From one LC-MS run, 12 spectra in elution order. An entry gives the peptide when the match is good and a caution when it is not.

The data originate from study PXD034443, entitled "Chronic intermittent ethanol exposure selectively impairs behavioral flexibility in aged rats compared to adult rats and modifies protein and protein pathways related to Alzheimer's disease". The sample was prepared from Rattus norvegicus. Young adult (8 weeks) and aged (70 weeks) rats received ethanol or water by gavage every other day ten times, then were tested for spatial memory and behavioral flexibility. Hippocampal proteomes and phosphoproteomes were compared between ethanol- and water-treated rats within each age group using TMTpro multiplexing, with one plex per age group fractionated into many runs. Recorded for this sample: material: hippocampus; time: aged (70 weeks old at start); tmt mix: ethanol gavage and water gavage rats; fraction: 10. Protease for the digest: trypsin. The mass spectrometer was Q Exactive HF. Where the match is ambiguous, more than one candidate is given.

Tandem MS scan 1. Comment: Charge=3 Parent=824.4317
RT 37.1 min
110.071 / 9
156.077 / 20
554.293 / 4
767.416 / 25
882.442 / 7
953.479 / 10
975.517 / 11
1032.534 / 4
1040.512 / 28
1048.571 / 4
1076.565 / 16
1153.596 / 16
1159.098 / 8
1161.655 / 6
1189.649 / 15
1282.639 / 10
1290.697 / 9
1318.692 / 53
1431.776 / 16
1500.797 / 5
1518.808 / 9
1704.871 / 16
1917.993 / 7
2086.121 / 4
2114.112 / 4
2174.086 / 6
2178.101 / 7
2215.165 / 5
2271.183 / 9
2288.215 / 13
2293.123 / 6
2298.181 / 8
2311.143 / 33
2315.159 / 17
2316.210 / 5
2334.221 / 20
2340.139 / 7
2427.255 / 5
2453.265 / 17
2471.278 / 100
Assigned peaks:
- 156.077: y1 +H
- 554.293: y5
- 767.416: y7 +GR
- 882.442: y8 +D
- 953.479: y9 +A
- 1040.512: y10 +S
- 1153.596: y11 +L
- 1282.639: y12 +E
- 975.517: b6
- 1076.565: b7 +T
- 1189.649: b8 +L
- 1318.692: b9 +E
- 1431.776: b10 +L
- 1518.808: b11 +S
- 1704.871: b13 +AD
- 1917.993: b15 +GR
- 2114.112: b17 +PV
- 2215.165: b18 +T
- 2316.210: b19 +T
- 1500.797: b11-H2O
- 2298.181: b19-H2O
- 1048.571: a7
- 1161.655: a8
- 1290.697: a9
- 2086.121: a17
- 2288.215: a19
- 2471.278: precursor
- 110.071: H immonium
Putative peptide: [TMTpro]-RQEGAETLELSADGRPVTTH
P(correct): 99%
Lower-ranked matches: none in contention
Calculated mass: 2470.2737 Da
Source protein: Vesicular glutamate transporter 1 (Slc17a7, Q62634)
Precursor neutral mass: 2470.273 Da

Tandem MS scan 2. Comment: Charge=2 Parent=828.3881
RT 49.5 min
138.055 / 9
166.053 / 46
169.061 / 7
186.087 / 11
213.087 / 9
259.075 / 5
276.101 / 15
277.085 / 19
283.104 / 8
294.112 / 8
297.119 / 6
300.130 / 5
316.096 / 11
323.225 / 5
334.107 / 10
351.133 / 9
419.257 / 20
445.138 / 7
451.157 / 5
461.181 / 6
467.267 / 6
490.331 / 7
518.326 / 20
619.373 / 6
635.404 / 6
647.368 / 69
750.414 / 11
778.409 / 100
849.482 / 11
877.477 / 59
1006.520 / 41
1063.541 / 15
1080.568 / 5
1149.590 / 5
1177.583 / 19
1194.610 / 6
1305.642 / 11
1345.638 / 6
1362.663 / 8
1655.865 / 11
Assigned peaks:
- 166.053: y1 +M[Oxidation]
- 294.112: y2 +Q
- 351.133: y3 +G
- 419.257: b1 +[TMTpro]-N
- 518.326: b2 +V
- 647.368: b3 +E
- 778.409: b4 +M
- 877.477: b5 +V
- 1006.520: b6 +E
- 1063.541: b7 +G
- 1177.583: b8 +N
- 1305.642: b9 +Q
- 1362.663: b10 +G
- 276.101: y2-H2O
- 277.085: y2-NH3
- 334.107: y3-NH3
- 461.181: y4-H2O
- 1345.638: b10-NH3
- 490.331: a2
- 619.373: a3
- 750.414: a4
- 849.482: a5
- 1149.590: a8
- 186.087: int. QG
- 300.130: int. GNQ
Putative peptide: [TMTpro]-NVEMVEGNQGQM[Oxidation]
P(correct): 99%
Lower-ranked matches: none in contention
Calculated mass: 1654.7615 Da
Source protein: Hexokinase-1 (Hk1, P05708)
Precursor neutral mass: 1654.762 Da

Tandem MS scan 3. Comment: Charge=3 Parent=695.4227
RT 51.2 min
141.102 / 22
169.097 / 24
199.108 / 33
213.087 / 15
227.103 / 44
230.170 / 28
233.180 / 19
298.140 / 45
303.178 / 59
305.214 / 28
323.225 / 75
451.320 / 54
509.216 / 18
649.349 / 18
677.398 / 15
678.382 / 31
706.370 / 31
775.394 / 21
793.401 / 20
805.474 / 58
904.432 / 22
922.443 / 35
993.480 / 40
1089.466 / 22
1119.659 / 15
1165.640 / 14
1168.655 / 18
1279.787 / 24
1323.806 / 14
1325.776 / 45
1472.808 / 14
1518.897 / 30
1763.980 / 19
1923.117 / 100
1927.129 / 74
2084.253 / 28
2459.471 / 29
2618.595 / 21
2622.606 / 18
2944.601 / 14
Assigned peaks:
- 451.320: y1 +K[TMTpro]
- 805.474: y5
- 1279.787: b6
- 1518.897: b9 +PAA
- 2084.253: precursor
- 305.214: cleaved tag
Putative peptide: [TMTpro]-NILDSK[TMTpro]PAAN[Deamidated]K[TMTpro]
P(correct): 30%
Lower-ranked matches: anything else (confidence 70%)
Precursor neutral mass: 2083.246 Da

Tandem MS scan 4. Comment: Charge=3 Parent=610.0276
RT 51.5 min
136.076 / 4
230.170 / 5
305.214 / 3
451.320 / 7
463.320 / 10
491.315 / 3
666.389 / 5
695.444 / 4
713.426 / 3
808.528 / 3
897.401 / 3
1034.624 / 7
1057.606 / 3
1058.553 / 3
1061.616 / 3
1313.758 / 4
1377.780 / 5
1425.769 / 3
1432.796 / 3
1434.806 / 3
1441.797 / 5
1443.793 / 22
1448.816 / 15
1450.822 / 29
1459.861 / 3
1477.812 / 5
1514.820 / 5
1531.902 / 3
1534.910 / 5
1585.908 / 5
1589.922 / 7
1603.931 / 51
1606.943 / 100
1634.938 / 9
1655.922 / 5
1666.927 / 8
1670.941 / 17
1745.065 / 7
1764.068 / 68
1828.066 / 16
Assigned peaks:
- 451.320: y1 +K[TMTpro]
- 695.444: y3 +IM
- 808.528: y4 +L
- 1034.624: y6 +PE
- 491.315: b2 +[TMTpro]-SV
- 1313.758: b9-CH4SO
- 463.320: a2
- 1828.066: precursor
- 305.214: cleaved tag
Putative peptide: [TMTpro]-SVM[Oxidation]RPELIMK[TMTpro]
P(correct): 80%
Lower-ranked matches: anything else (confidence 20%)
Precursor neutral mass: 1827.061 Da

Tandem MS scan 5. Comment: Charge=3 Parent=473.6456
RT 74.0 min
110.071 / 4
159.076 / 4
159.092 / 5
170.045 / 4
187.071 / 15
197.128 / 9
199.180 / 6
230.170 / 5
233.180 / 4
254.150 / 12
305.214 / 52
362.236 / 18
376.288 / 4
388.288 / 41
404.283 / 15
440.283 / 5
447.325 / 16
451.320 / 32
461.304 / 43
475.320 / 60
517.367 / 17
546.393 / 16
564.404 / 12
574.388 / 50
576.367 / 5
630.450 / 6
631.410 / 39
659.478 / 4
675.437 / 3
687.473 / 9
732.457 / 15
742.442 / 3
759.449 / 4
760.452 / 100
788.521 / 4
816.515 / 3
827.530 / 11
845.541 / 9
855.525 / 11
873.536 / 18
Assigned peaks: no assignments
Putative peptide: not identified
Precursor neutral mass: 1417.915 Da

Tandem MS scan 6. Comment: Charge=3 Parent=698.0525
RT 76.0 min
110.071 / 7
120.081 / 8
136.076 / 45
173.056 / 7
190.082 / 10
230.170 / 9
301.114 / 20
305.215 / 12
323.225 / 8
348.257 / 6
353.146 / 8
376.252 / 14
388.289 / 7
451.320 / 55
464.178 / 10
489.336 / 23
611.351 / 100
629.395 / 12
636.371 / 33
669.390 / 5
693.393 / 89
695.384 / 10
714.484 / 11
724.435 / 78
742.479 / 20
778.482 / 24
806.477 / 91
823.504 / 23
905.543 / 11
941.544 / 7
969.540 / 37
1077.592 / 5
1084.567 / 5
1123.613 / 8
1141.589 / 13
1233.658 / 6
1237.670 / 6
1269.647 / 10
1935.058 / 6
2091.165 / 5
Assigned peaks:
- 451.320: y1 +K[TMTpro]
- 611.351: y2 +C[Carbamidomethyl]
- 724.435: y3 +L
- 823.504: y4 +V
- 1123.613: y7 +N[Deamidated]GQ
- 376.252: b1 +[TMTpro]-A
- 489.336: b2 +L
- 636.371: b3 +M[Oxidation]
- 693.393: b4 +G
- 806.477: b5 +L
- 969.540: b6 +Y
- 1084.567: b7 +N[Deamidated]
- 1141.589: b8 +G
- 1269.647: b9 +Q
- 629.395: b4-CH4SO
- 742.479: b5-CH4SO
- 905.543: b6-CH4SO
- 1077.592: b8-CH4SO
- 348.257: a1
- 778.482: a5
- 941.544: a6
- 173.056: int. N[Deamidated]G
- 301.114: int. N[Deamidated]GQ
- 464.178: int. YN[Deamidated]GQ
- 136.076: Y immonium
- 305.215: cleaved tag
Putative peptide: [TMTpro]-ALM[Oxidation]GLYN[Deamidated]GQVLC[Carbamidomethyl]K[TMTpro]
P(correct): 99%
Lower-ranked matches: none in contention
Calculated mass: 2091.1354 Da
Source protein: Trifunctional enzyme subunit alpha, mitochondrial (Hadha, Q64428)
Precursor neutral mass: 2091.136 Da

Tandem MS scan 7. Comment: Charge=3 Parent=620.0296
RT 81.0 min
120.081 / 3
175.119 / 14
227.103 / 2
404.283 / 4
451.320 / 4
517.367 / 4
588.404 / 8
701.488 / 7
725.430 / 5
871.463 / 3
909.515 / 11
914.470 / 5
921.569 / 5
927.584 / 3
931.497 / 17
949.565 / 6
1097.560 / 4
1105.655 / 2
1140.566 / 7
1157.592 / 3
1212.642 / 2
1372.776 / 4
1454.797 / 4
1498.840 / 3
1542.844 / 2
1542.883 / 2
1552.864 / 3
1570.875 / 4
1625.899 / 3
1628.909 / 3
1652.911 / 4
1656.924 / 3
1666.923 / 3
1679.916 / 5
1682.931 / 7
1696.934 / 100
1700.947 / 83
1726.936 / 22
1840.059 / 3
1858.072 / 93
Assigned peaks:
- 175.119: y1 +R
- 725.430: y7
- 909.515: y9 +PS
- 1157.592: y11 +PE[Cation:Na]
- 1454.797: y14 +LAL
- 404.283: b1 +[TMTpro]-V
- 517.367: b2 +L
- 588.404: b3 +A
- 701.488: b4 +L
- 949.565: b6 +PE[Cation:Na]
- 1372.776: b11
- 1570.875: b13 +PT
- 1140.566: y11-NH3
- 1552.864: b13-H2O
- 921.569: a6
- 1542.883: a13
- 1858.072: precursor
Putative peptide: [TMTpro]-VLALPEPSPAAPTLR with a sodium ion in place of a proton (+21.982 Da) (unlocalised)
P(correct): 90%
Lower-ranked matches: none in contention
Precursor neutral mass: 1857.067 Da

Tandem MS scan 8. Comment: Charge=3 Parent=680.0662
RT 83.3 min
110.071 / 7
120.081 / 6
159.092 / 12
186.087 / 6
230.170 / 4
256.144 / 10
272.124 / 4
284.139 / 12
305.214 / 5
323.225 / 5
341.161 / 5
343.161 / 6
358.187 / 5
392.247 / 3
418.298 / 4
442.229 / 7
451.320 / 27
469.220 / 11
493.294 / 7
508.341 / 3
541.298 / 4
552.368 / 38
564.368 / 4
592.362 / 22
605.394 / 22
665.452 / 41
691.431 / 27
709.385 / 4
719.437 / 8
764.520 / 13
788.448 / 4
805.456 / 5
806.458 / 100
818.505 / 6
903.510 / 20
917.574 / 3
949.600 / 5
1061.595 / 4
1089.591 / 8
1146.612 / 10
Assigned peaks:
- 451.320: y1 +K[TMTpro]
- 552.368: y2 +T
- 665.452: y3 +L
- 764.520: y4 +V
- 949.600: y6 +GQ
- 392.247: b1 +[TMTpro]-S
- 493.294: b2 +T
- 592.362: b3 +V
- 691.431: b4 +V
- 806.458: b5 +D
- 903.510: b6 +P
- 1089.591: b7 +W
- 1146.612: b8 +G
- 788.448: b5-H2O
- 564.368: a3
- 1061.595: a7
- 186.087: int. GQ
- 256.144: int. PW-CO
- 284.139: int. PW
- 341.161: int. PWG
- 469.220: int. PWGQ
- 159.092: W immonium
- 305.214: cleaved tag
Putative peptide: [TMTpro]-STVVDPWGQVLTK[TMTpro]
P(correct): 99%
Lower-ranked matches: none in contention
Calculated mass: 2037.1756 Da
Source protein: Omega-amidase NIT2 (Nit2, Q497B0)
Precursor neutral mass: 2037.177 Da

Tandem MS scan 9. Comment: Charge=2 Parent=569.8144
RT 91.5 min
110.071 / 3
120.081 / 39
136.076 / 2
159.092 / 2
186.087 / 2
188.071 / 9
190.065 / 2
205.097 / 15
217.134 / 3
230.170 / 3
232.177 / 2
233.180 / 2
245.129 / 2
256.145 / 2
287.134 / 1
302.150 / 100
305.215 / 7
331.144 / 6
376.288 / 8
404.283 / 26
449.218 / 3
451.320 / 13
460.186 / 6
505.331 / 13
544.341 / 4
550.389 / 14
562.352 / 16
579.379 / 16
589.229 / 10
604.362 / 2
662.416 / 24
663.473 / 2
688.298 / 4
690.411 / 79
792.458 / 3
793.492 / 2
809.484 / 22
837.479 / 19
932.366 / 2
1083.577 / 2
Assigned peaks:
- 205.097: y1 +W
- 302.150: y2 +P
- 449.218: y3 +F
- 404.283: b1 +[TMTpro]-V
- 505.331: b2 +T
- 562.352: b3 +G
- 690.411: b4 +Q
- 837.479: b5 +F
- 544.341: b3-H2O
- 376.288: a1
- 662.416: a4
- 809.484: a5
- 186.087: int. GQ
- 217.134: int. FP-CO
- 245.129: int. FP
- 287.134: int. TGQ
- 120.081: F immonium
- 159.092: W immonium
- 305.215: cleaved tag
Putative peptide: [TMTpro]-VTGQFPW
P(correct): 99%
Lower-ranked matches: none in contention
Calculated mass: 1137.6143 Da
Source protein: Sorting and assembly machinery component 50 homolog (Samm50, Q6AXV4)
Precursor neutral mass: 1137.614 Da

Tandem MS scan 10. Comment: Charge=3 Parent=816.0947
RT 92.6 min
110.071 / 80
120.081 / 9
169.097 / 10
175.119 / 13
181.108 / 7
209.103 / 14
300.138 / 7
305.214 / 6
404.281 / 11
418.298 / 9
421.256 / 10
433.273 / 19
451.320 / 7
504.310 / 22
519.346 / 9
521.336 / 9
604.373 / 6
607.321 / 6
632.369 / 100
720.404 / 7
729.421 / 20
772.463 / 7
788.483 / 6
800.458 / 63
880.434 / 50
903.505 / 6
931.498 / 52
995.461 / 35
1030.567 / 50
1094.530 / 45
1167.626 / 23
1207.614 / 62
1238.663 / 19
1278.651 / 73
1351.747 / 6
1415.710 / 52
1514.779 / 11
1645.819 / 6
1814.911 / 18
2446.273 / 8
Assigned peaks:
- 175.119: y1 +R
- 421.256: y3 +FV
- 607.321: y5 +GE
- 720.404: y6 +L
- 880.434: y7 +C[Carbamidomethyl]
- 995.461: y8 +D
- 1094.530: y9 +V
- 1207.614: y10 +L
- 1278.651: y11 +A
- 1415.710: y12 +H
- 1514.779: y13 +V
- 1645.819: y14 +M
- 433.273: b1 +[TMTpro]-Q
- 504.310: b2 +A
- 632.369: b3 +Q
- 729.421: b4 +P
- 800.458: b5 +A
- 931.498: b6 +M
- 1030.567: b7 +V
- 1167.626: b8 +H
- 1238.663: b9 +A
- 1351.747: b10 +L
- 604.373: a3
- 772.463: a5
- 903.505: a6
- 169.097: int. PA
- 181.108: int. HA-CO
- 209.103: int. HA
- 300.138: int. PAM
- 110.071: H immonium
- 120.081: F immonium
- 305.214: cleaved tag
Putative peptide: [TMTpro]-QAQPAMVHALVDC[Carbamidomethyl]LGEFVR as its M+1 isotope
P(correct): 99%
Lower-ranked matches: none in contention
Calculated mass: 2444.2629 Da
Source protein: Bcl-2-related ovarian killer protein (Bok, Q792S6)
Precursor neutral mass: 2445.262 Da (M+1 peak)

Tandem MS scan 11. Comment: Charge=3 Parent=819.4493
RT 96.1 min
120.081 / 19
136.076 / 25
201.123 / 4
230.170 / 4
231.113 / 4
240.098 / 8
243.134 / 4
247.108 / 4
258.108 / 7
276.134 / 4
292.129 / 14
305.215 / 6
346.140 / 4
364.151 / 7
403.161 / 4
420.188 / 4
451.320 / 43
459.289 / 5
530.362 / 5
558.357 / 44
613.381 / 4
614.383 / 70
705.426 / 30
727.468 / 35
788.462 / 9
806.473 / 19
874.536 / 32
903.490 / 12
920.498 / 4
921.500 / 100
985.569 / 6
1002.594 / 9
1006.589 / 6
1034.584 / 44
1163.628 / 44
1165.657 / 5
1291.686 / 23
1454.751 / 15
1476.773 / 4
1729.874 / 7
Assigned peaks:
- 451.320: y1 +K[TMTpro]
- 614.383: y2 +Y
- 727.468: y3 +L
- 874.536: y4 +F
- 1002.594: y5 +Q
- 1165.657: y6 +Y
- 459.289: b2 +[TMTpro]-PG
- 558.357: b3 +V
- 705.426: b4 +F
- 806.473: b5 +T
- 921.500: b6 +D
- 1034.584: b7 +I
- 1163.628: b8 +E
- 1291.686: b9 +Q
- 1454.751: b10 +Y
- 1729.874: b12 +QF
- 985.569: y5-NH3
- 788.462: b5-H2O
- 903.490: b6-H2O
- 530.362: a3
- 1006.589: a7
- 240.098: int. EQ-H2O
- 243.134: int. IE
- 258.108: int. EQ
- 276.134: int. QF
- 292.129: int. QY
- 346.140: int. FTD-H2O
- 364.151: int. FTD
- 420.188: int. QYQ
- 120.081: F immonium
- 136.076: Y immonium
- 305.215: cleaved tag
Putative peptide: [TMTpro]-PGVFTDIEQYQFLYK[TMTpro]
P(correct): 99%
Lower-ranked matches: none in contention
Calculated mass: 2455.3284 Da
Source protein: Receptor-type tyrosine-protein phosphatase zeta (Ptprz1, Q62656)
Precursor neutral mass: 2455.326 Da

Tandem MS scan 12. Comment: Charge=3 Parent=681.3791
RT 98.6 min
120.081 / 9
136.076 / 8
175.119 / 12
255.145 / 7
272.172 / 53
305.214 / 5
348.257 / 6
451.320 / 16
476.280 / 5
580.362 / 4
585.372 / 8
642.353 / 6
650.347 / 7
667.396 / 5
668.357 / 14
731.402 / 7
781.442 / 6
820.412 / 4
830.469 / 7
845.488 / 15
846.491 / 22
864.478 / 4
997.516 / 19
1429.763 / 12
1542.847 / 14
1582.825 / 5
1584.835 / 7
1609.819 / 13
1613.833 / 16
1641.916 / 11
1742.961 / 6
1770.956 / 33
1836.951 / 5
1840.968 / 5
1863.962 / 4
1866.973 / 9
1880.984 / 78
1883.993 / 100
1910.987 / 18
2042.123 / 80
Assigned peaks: no assignments
Putative peptide: unknown
Precursor neutral mass: 2041.115 Da